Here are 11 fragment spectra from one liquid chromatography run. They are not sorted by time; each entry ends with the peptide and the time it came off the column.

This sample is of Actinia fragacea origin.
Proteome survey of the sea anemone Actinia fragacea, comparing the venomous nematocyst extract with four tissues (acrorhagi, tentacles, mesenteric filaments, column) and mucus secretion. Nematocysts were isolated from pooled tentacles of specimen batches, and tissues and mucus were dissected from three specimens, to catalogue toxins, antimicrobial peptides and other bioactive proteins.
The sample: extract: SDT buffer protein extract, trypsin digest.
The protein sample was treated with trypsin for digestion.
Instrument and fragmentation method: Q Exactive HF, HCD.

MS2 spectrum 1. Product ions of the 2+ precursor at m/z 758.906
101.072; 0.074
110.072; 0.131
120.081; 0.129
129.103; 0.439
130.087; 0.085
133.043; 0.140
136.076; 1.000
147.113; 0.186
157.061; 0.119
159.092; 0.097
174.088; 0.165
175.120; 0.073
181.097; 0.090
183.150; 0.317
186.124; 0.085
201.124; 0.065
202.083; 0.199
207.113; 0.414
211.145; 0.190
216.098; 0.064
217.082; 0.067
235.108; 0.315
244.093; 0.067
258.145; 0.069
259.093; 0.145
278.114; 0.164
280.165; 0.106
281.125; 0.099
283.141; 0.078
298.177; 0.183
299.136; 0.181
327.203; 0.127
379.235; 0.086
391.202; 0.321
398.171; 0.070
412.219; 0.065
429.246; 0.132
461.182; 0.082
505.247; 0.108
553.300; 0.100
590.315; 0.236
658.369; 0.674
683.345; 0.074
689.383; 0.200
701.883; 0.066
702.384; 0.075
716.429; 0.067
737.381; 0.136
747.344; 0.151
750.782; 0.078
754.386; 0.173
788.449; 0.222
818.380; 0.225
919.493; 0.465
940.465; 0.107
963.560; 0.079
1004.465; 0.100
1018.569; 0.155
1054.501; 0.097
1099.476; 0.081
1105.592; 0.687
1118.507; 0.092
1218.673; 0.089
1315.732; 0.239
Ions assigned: {"147.113": "y(1)+ +K", "590.315": "y(5)+", "689.383": "y(6)+ +V", "788.449": "y(7)+ +V", "919.493": "y(8)+ +M", "1018.569": "y(9)+ +V", "1105.592": "y(10)+ +S", "553.300": "y(10)++", "1218.673": "y(11)+ +I", "1315.732": "y(12)+ +P", "658.369": "y(12)++", "701.883": "y(13)++ +S", "202.083": "b(2)+ +NS", "299.136": "b(3)+ +P", "412.219": "b(4)+ +I", "129.103": "y(1)-H2O+", "130.087": "y(1)-NH3+", "258.145": "y(2)-H2O+", "281.125": "b(3)-H2O+", "174.088": "a(2)+", "280.165": "int. SPI-H2O", "298.177": "int. SPI", "702.384": "y(13)++ M+1"}
Best candidate: NSPISVMVVGKEEK, 99%
RT: 33.1 min

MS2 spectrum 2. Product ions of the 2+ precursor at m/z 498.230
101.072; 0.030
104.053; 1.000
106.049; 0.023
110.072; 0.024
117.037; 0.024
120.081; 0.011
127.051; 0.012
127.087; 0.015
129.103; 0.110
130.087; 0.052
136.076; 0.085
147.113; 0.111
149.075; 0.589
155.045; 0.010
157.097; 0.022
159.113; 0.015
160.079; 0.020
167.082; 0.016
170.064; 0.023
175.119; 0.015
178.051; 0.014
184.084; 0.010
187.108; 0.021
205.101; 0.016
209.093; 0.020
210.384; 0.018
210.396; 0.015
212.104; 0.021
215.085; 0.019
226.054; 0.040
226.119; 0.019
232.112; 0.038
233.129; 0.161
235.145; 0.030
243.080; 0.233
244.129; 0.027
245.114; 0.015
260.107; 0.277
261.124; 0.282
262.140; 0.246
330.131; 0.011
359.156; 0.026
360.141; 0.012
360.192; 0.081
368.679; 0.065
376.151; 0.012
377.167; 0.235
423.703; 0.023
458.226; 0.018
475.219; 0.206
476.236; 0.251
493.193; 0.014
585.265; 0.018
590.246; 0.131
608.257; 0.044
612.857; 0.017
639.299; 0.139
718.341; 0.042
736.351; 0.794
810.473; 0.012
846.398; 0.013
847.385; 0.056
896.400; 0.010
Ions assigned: {"147.113": "y(1)+ +K", "262.140": "y(2)+ +D", "377.167": "y(3)+ +D", "476.236": "y(4)+ +V", "639.299": "y(5)+ +Y", "736.351": "y(6)+ +P", "368.679": "y(6)++", "260.107": "b(2)+ +MQ", "129.103": "y(1)-H2O+", "130.087": "y(1)-NH3+", "244.129": "y(2)-H2O+", "245.114": "y(2)-NH3+", "359.156": "y(3)-H2O+", "360.141": "y(3)-NH3+", "458.226": "y(4)-H2O+", "718.341": "y(6)-H2O+", "846.398": "y(7)-H2O+", "847.385": "y(7)-NH3+", "423.703": "y(7)-H2O++", "243.080": "b(2)-NH3+", "232.112": "a(2)+", "226.119": "int. QP", "233.129": "int. PY-CO", "261.124": "int. PY", "330.131": "int. VDD", "360.192": "int. PYV", "475.219": "int. PYVD", "493.193": "int. YVDD", "590.246": "int. PYVDD", "101.072": "imm Q", "104.053": "imm M", "136.076": "imm Y"}
Best candidate: MQPYVDDK, 99%
RT: 17.5 min

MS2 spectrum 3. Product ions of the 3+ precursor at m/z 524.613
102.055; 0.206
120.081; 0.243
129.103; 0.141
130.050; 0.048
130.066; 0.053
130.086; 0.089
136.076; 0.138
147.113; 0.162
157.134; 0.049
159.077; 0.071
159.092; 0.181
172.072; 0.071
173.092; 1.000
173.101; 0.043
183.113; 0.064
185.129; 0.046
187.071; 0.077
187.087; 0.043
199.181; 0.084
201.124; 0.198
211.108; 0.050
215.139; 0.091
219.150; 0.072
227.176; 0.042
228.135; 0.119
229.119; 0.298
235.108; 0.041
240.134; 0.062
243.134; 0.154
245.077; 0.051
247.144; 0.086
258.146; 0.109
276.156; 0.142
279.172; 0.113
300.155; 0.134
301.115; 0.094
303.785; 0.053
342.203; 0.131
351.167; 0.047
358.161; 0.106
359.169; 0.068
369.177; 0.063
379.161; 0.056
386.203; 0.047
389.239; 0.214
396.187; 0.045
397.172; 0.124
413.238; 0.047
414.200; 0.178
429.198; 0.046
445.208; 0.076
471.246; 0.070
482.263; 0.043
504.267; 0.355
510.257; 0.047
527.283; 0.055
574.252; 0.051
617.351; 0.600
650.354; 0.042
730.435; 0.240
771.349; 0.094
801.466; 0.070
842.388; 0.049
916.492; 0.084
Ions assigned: {"147.113": "y(1)+ +K", "276.156": "y(2)+ +E", "389.239": "y(3)+ +L", "504.267": "y(4)+ +D", "617.351": "y(5)+ +I", "730.435": "y(6)+ +L", "801.466": "y(7)+ +A", "916.492": "y(8)+ +D", "228.135": "b(2)+ +LN", "414.200": "b(4)+ +GE", "527.283": "b(5)+ +L", "771.349": "b(7)+ +ED", "842.388": "b(8)+ +A", "129.103": "y(1)-H2O+", "130.086": "y(1)-NH3+", "258.146": "y(2)-H2O+", "211.108": "b(2)-NH3+", "396.187": "b(4)-H2O+", "397.172": "b(4)-NH3+", "510.257": "b(5)-NH3+", "386.203": "a(4)+", "300.155": "int. GEL", "301.115": "int. NGE", "342.203": "int. LID", "358.161": "int. LED", "413.238": "int. DALI", "429.198": "int. GELE", "471.246": "int. IDLE", "102.055": "imm E"}
Best candidate: LNGELEDALIDLEK, 99%
RT: 71.2 min

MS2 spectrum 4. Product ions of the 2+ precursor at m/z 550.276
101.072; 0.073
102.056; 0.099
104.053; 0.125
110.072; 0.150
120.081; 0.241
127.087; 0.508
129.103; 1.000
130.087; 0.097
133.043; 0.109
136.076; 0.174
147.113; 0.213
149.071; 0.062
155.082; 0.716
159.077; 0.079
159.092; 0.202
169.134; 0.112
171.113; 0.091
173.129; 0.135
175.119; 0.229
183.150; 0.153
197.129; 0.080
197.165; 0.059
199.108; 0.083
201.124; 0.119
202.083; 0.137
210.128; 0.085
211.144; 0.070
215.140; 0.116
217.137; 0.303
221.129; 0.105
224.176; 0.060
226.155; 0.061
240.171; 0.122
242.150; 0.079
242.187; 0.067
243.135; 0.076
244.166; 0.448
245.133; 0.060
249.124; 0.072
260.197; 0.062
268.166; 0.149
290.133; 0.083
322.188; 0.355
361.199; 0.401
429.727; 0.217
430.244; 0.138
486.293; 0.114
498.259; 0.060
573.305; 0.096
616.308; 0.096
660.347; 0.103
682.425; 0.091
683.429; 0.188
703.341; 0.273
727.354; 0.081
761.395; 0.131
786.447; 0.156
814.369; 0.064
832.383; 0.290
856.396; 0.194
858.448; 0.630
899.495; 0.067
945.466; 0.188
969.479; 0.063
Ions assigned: {"147.113": "y(1)+ +K", "244.166": "y(2)+ +P", "430.244": "y(3)+ +W", "616.308": "y(5)+ +AD", "703.341": "y(6)+ +S", "832.383": "y(7)+ +E", "945.466": "y(8)+ +L", "155.082": "b(2)+ +GP", "268.166": "b(3)+ +L", "129.103": "y(1)-H2O+", "130.087": "y(1)-NH3+", "226.155": "y(2)-H2O+", "814.369": "y(7)-H2O+", "127.087": "a(2)+", "240.171": "a(3)+", "498.259": "int. PLESA", "102.056": "imm E", "159.092": "imm W"}
Best candidate: GPLESADWPK, 99%
RT: 39.1 min

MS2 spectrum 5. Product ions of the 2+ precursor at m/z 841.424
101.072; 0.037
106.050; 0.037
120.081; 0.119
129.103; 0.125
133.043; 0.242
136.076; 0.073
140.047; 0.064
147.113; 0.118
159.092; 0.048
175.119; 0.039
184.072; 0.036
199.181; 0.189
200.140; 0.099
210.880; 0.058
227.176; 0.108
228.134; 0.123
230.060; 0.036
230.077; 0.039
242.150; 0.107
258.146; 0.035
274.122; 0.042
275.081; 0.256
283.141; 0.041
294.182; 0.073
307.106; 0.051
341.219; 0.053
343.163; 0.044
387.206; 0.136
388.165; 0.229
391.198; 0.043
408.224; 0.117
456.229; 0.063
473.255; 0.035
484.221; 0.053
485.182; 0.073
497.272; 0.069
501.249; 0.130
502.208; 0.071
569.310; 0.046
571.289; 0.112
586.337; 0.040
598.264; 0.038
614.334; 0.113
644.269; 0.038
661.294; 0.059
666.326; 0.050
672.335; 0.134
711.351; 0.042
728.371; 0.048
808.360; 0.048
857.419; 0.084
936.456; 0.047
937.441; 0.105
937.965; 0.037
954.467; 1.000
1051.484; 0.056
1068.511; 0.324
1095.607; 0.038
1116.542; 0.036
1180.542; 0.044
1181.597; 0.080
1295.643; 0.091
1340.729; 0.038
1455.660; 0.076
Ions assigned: {"147.113": "y(1)+ +K", "294.182": "y(2)+ +F", "408.224": "y(3)+ +N", "571.289": "y(4)+ +Y", "672.335": "y(5)+ +T", "857.419": "y(7)+ +GQ", "954.467": "y(8)+ +P", "1068.511": "y(9)+ +N", "1181.597": "y(10)+ +L", "1295.643": "y(11)+ +N", "1455.660": "y(12)+ +C(+57.02)", "227.176": "b(2)+ +LL", "387.206": "b(3)+ +C(+57.02)", "501.249": "b(4)+ +N", "614.334": "b(5)+ +L", "728.371": "b(6)+ +N", "129.103": "y(1)-H2O+", "391.198": "y(3)-NH3+", "936.456": "y(8)-H2O+", "937.441": "y(8)-NH3+", "1051.484": "y(9)-NH3+", "484.221": "b(4)-NH3+", "711.351": "b(6)-NH3+", "199.181": "a(2)+", "473.255": "a(4)+", "586.337": "a(5)+", "200.140": "int. NL-CO", "228.134": "int. NL", "274.122": "int. LC(+57.02)", "275.081": "int. C(+57.02)N", "283.141": "int. PGQ", "388.165": "int. LC(+57.02)N", "502.208": "int. C(+57.02)NLN", "661.294": "int. PGQTYN", "101.072": "imm Q", "120.081": "imm F", "133.043": "imm C(cam)", "136.076": "imm Y"}
Best candidate: LLC(+57.02)NLNPGQTYNFK, 99%
RT: 50.0 min

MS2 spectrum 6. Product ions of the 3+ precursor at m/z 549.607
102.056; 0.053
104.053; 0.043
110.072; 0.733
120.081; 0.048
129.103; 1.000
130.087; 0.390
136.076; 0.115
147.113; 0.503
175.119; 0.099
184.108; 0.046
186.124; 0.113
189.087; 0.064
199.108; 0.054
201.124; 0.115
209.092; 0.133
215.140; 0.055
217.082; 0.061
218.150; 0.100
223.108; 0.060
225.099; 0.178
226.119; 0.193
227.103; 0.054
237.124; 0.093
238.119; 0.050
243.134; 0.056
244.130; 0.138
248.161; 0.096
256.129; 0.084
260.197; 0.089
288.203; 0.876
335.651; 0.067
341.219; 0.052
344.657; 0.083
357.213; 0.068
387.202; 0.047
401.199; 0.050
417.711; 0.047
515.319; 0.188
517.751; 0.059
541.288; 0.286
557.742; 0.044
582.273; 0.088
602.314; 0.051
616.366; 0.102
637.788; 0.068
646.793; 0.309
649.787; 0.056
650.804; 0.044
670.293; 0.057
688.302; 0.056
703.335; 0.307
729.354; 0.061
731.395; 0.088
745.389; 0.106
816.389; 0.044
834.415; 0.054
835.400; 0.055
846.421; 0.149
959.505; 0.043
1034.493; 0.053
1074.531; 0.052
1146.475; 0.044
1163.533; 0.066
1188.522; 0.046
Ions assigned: {"147.113": "y(1)+ +K", "260.197": "y(2)+ +I", "515.319": "y(5)+ +PSA", "616.366": "y(6)+ +T", "731.395": "y(7)+ +D", "846.421": "y(8)+ +D", "959.505": "y(9)+ +L", "1074.531": "y(10)+ +D", "225.099": "b(2)+ +HS", "688.302": "b(6)+", "344.657": "b(6)++", "401.199": "b(7)++ +L", "129.103": "y(1)-H2O+", "130.087": "y(1)-NH3+", "201.124": "y(4)-NH3++", "670.293": "b(6)-H2O+", "335.651": "b(6)-H2O++", "557.742": "b(10)-H2O++", "649.787": "b(12)-H2O++", "238.119": "int. PSA-H2O", "256.129": "int. PSA", "110.072": "imm H", "136.076": "imm Y"}
Best candidate: HSYGKDLDDTPSAIK, 99%
Likely also present: DKIEEAEEREAMAK (3+), giving y(2)+ 218.150, b(2)+ 244.130, b(3)+ 357.213, y(7)+ 834.415, y(9)+ 1034.493, y(10)+ 1163.533
RT: 20.2 min

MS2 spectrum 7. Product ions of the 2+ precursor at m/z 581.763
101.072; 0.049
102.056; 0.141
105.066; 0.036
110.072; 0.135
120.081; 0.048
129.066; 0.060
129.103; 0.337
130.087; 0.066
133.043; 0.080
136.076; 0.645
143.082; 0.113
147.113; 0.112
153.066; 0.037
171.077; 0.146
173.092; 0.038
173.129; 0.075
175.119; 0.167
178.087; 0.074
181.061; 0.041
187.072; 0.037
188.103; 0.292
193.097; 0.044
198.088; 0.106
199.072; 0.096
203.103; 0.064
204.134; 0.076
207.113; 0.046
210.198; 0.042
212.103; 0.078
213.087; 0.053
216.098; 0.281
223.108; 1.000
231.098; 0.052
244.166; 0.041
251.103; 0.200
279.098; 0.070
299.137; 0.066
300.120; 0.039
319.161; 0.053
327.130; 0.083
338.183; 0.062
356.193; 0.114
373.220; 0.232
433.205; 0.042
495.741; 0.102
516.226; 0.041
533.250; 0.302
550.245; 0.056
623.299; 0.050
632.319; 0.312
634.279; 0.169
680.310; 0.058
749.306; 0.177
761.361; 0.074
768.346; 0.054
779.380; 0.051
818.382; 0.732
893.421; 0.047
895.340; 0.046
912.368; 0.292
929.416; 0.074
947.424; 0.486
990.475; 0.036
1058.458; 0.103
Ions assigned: {"175.119": "y(1)+ +R", "373.220": "y(3)+ +PT", "533.250": "y(4)+ +C(+57.02)", "632.319": "y(5)+ +V", "761.361": "y(6)+ +E", "818.382": "y(7)+ +G", "947.424": "y(8)+ +E", "216.098": "b(2)+ +NT", "356.193": "y(3)-NH3+", "516.226": "y(4)-NH3+", "929.416": "y(8)-H2O+", "198.088": "b(2)-H2O+", "199.072": "b(2)-NH3+", "327.130": "b(3)-H2O+", "188.103": "a(2)+", "102.056": "imm E", "133.043": "imm C(cam)"}
Best candidate: NTEGEVC(+57.02)PTR, 99%
RT: 12.5 min

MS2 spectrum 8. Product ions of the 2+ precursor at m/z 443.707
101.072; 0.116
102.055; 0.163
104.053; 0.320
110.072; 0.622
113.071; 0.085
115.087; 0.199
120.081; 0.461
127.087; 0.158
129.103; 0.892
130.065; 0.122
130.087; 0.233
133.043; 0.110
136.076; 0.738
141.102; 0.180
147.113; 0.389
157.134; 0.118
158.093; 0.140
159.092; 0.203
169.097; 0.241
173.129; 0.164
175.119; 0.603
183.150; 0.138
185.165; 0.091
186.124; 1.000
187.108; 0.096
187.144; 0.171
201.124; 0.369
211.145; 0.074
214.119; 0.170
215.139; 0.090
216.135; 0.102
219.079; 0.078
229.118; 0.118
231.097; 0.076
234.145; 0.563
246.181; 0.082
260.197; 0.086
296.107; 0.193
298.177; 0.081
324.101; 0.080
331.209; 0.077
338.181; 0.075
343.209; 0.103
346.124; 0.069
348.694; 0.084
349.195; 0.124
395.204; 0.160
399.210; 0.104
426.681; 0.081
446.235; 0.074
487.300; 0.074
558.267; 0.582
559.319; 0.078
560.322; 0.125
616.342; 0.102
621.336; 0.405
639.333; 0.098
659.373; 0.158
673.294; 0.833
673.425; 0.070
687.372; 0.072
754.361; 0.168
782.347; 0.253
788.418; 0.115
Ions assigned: {"175.119": "y(1)+ +R", "338.181": "y(2)+ +Y", "395.204": "y(3)+ +G", "558.267": "y(4)+ +Y", "673.294": "y(5)+ +D", "214.119": "b(2)+ +NV", "158.093": "y(1)-NH3+", "186.124": "a(2)+", "136.076": "imm Y"}
Best candidate: NVDYGYR, 98%
RT: 17.9 min

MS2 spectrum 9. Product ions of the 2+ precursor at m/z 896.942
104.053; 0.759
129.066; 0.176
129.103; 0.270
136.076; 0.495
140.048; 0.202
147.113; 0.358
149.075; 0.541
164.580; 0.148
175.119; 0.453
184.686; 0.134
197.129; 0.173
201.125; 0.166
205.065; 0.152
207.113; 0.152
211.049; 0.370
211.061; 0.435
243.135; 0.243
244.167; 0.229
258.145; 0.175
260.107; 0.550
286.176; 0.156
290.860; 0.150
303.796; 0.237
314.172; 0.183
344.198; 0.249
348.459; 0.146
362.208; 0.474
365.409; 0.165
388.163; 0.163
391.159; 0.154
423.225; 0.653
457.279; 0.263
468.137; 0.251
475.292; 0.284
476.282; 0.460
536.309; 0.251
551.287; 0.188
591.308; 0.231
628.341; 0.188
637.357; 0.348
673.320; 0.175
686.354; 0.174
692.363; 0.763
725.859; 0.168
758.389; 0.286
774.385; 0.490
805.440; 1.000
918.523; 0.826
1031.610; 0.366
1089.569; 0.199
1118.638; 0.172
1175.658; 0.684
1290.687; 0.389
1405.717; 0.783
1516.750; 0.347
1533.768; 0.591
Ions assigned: {"175.119": "y(1)+ +R", "476.282": "y(4)+ +TSI", "591.308": "y(5)+ +D", "692.363": "y(6)+ +T", "805.440": "y(7)+ +I", "918.523": "y(8)+ +L", "1031.610": "y(9)+ +L", "1118.638": "y(10)+ +S", "1175.658": "y(11)+ +G", "1290.687": "y(12)+ +D", "1405.717": "y(13)+ +D", "1533.768": "y(14)+ +Q", "260.107": "b(2)+ +MQ", "388.163": "b(3)+ +Q", "1516.750": "y(14)-NH3+", "758.389": "y(14)-H2O++", "201.125": "int. SL", "258.145": "int. GSL", "104.053": "imm M"}
Best candidate: MQQDDGSLLITDTSIR, 99%
RT: 53.0 min

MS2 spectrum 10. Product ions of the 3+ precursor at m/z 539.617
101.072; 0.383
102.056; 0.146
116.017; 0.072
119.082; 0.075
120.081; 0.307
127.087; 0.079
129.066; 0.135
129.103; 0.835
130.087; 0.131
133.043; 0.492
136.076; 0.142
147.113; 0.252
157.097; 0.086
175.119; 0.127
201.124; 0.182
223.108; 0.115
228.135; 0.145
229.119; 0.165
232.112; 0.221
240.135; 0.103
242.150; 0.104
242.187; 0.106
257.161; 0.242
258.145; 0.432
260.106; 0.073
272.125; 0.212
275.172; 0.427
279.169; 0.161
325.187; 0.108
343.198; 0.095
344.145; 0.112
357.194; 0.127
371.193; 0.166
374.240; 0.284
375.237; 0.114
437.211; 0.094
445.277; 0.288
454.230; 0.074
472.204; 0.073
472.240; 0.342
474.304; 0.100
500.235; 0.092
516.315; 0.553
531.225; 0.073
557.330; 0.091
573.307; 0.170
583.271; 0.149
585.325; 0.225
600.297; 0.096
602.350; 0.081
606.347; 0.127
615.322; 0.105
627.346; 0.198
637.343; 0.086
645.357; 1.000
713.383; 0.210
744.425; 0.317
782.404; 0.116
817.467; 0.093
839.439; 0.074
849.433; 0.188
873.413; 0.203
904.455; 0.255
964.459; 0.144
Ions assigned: {"147.113": "y(1)+ +K", "275.172": "y(2)+ +Q", "374.240": "y(3)+ +V", "445.277": "y(4)+ +A", "516.315": "y(5)+ +A", "645.357": "y(6)+ +E", "744.425": "y(7)+ +V", "904.455": "y(8)+ +C(+57.02)", "573.307": "y(10)++ +IQ", "242.187": "b(2)+ +LK", "472.240": "b(4)+ +DD", "585.325": "b(5)+ +I", "713.383": "b(6)+ +Q", "357.194": "b(6)++", "873.413": "b(7)+ +C(+57.02)", "437.211": "b(7)++", "129.103": "y(1)-H2O+", "130.087": "y(1)-NH3+", "257.161": "y(2)-H2O+", "258.145": "y(2)-NH3+", "627.346": "y(6)-H2O+", "454.230": "b(4)-H2O+", "557.330": "a(5)+", "201.124": "int. DI-CO", "228.135": "int. VQ", "229.119": "int. DI", "232.112": "int. C(+57.02)V-CO", "242.150": "int. IQ", "260.106": "int. C(+57.02)V", "272.125": "int. EAA", "344.145": "int. DDI", "371.193": "int. VEAA", "472.204": "int. DDIQ", "101.072": "imm Q", "102.056": "imm E", "133.043": "imm C(cam)"}
Best candidate: LKDDIQC(+57.02)VEAAVQK, 99%
RT: 36.3 min

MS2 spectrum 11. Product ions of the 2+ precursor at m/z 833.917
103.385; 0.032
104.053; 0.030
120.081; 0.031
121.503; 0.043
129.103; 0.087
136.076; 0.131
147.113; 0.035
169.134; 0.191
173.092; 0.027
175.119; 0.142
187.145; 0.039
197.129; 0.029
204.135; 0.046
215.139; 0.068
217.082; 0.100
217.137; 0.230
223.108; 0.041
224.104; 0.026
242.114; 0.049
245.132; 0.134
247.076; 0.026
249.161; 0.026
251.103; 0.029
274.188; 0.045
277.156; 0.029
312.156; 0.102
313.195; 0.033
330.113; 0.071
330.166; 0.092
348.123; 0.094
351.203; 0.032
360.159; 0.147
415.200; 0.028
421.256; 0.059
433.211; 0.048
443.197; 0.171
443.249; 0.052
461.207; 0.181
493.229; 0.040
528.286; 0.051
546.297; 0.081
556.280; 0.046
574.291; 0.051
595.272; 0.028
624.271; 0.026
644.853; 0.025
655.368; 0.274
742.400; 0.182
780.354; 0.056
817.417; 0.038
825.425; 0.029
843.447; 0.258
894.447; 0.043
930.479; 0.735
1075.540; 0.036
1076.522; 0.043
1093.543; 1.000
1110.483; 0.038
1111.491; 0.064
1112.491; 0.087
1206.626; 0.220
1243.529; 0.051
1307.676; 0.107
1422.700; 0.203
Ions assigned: {"175.119": "y(1)+ +R", "274.188": "y(2)+ +V", "421.256": "y(3)+ +F", "655.368": "y(5)+ +PH", "742.400": "y(6)+ +S", "843.447": "y(7)+ +T", "930.479": "y(8)+ +S", "1093.543": "y(9)+ +Y", "1206.626": "y(10)+ +L", "1307.676": "y(11)+ +T", "1422.700": "y(12)+ +D", "245.132": "b(2)+ +LM", "360.159": "b(3)+ +D", "461.207": "b(4)+ +T", "574.291": "b(5)+ +L", "1075.540": "y(9)-H2O+", "1076.522": "y(9)-NH3+", "443.197": "b(4)-H2O+", "556.280": "b(5)-H2O+", "217.137": "a(2)+", "433.211": "a(4)+", "546.297": "a(5)+", "187.145": "int. TL-CO", "197.129": "int. TL-H2O", "215.139": "int. TL", "217.082": "int. DT", "223.108": "int. YS-CO", "247.076": "int. MD", "249.161": "int. LY-CO", "251.103": "int. YS", "277.156": "int. LY", "312.156": "int. DTL-H2O", "330.113": "int. MDT-H2O", "330.166": "int. DTL", "348.123": "int. MDT", "493.229": "int. DTLY", "104.053": "imm M", "120.081": "imm F", "136.076": "imm Y"}
Best candidate: LMDTLYSTSPHFVR, 99%
Likely also present: ATSYMGC(+57.02)IGQDEFGK (2+), giving y(1)+ 147.113, b(2)+ 173.092, y(2)+ 204.135, y(3)+ 351.203, y(5)+ 595.272, y(7)+ 780.354, y(10)+ 1110.483
RT: 46.8 min